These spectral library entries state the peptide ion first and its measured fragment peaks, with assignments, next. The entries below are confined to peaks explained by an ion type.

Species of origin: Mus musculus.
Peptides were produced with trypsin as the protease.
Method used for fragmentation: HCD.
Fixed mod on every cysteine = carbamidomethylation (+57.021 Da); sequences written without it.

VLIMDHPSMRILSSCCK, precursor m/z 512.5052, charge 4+
104.053, 9 = imm M | 110.072, 71 = imm H |
129.103, 42 = y1-H2O | 130.087, 24 = y1-NH3 |
133.043, 19 = imm C(cam) | 147.113, 26 = y1 |
185.165, 69 = a2 | 199.181, 32 = internal LI-CO |
213.160, 17 = b2 | 225.099, 13 = internal DH-CO |
227.176, 10 = internal LI | 253.093, 33 = internal DH |
307.144, 18 = y2 | 384.134, 19 = internal MDH |
467.174, 7 = y3 | 492.569, 9 = y12+++ |
492.903, 9 = y12+++ isotope | 574.591, 8 = y14+++ |
612.286, 10 = y15+++ | 641.238, 11 = y5 |
661.312, 7 = y11-NH3++ | 669.821, 100 = y11++ |
698.404, 7 = internal PSMRIL | 729.347, 11 = y12-H2O++ |
738.350, 25 = y12++ | 795.863, 8 = y13++ |
861.383, 19 = y14++ | 1338.635, 24 = y11
Match confidence: 0.99

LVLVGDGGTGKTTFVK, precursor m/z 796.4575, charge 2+
120.081, 17 = imm F | 129.103, 23 = y1-H2O |
130.086, 12 = y1-NH3 | 147.113, 25 = y1 |
185.165, 77 = a2 | 213.160, 100 = b2 |
326.244, 29 = b3 | 498.281, 8 = y10++ |
584.307, 3 = y12++ | 595.344, 4 = y5 |
780.459, 5 = y7 | 995.551, 16 = y10 |
1110.577, 3 = y11 | 1149.580, 4 = y12-H2O |
1167.603, 17 = y12 | 1266.663, 9 = y13 |
1379.759, 3 = y14
Match confidence: 0.99